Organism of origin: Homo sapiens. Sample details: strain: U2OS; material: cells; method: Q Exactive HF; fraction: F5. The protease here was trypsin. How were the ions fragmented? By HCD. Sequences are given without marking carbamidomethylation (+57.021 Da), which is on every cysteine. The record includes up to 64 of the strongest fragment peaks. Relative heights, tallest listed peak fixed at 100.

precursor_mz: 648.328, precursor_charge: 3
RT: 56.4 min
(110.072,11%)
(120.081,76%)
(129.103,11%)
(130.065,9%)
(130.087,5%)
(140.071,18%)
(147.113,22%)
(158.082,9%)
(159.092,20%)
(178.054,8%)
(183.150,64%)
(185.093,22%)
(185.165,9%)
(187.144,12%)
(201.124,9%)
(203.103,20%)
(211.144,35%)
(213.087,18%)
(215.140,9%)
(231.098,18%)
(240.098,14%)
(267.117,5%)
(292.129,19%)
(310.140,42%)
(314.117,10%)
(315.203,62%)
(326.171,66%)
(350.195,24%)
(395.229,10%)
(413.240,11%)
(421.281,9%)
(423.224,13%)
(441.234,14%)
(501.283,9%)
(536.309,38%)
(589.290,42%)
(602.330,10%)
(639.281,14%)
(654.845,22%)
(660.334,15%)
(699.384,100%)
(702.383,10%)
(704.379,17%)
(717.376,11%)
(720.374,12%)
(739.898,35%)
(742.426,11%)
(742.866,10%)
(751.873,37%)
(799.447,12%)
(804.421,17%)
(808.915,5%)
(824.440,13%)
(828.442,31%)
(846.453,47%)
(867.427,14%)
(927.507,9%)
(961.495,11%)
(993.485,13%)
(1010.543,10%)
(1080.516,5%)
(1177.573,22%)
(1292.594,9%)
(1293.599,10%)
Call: ETPLPIDPSM[+15.9949]FPTWPAK - very high, 99%
PTMs: oxidation on M10
Elemental formula: C91H135N19O26S
Backbone bonds with an ion: 12 of 16
Assigned peaks:
(110.072,11%) ?
(120.081,76%) Imm-F
(129.103,11%) y1-18
(130.065,9%) ?
(130.087,5%) y1-17
(140.071,18%) ?
(147.113,22%) y1
(158.082,9%) ?
(159.092,20%) Imm-W
(178.054,8%) ?
(183.150,64%) internal-PL-28
(185.093,22%) internal-PS
(185.165,9%) ?
(187.144,12%) ?
(201.124,9%) y2-17
(203.103,20%) a2
(211.144,35%) internal-PL
(213.087,18%) b2-18
(215.140,9%) ?
(231.098,18%) b2
(240.098,14%) ?
(267.117,5%) ?
(292.129,19%) ?
(310.140,42%) b3-18
(314.117,10%) ?
(315.203,62%) y3
(326.171,66%) internal-PID
(350.195,24%) y6^2
(395.229,10%) ?
(413.240,11%) a4
(421.281,9%) internal-PLPI
(423.224,13%) b4-18
(441.234,14%) b4
(501.283,9%) y4
(536.309,38%) internal-PLPID
(589.290,42%) y10^2
(602.330,10%) y5
(639.281,14%) ?
(654.845,22%) ?
(660.334,15%) ?
(699.384,100%) y6
(702.383,10%) ?
(704.379,17%) ?
(717.376,11%) ?
(720.374,12%) ?
(739.898,35%) ?
(742.426,11%) ?
(742.866,10%) y13-18^2
(751.873,37%) y13^2
(799.447,12%) ?
(804.421,17%) ?
(808.915,5%) ?
(824.440,13%) ?
(828.442,31%) y7-18
(846.453,47%) y7
(867.427,14%) ?
(927.507,9%) ?
(961.495,11%) ?
(993.485,13%) y8
(1010.543,10%) ?
(1080.516,5%) y9
(1177.573,22%) y10
(1292.594,9%) y11
(1293.599,10%) y11 M+1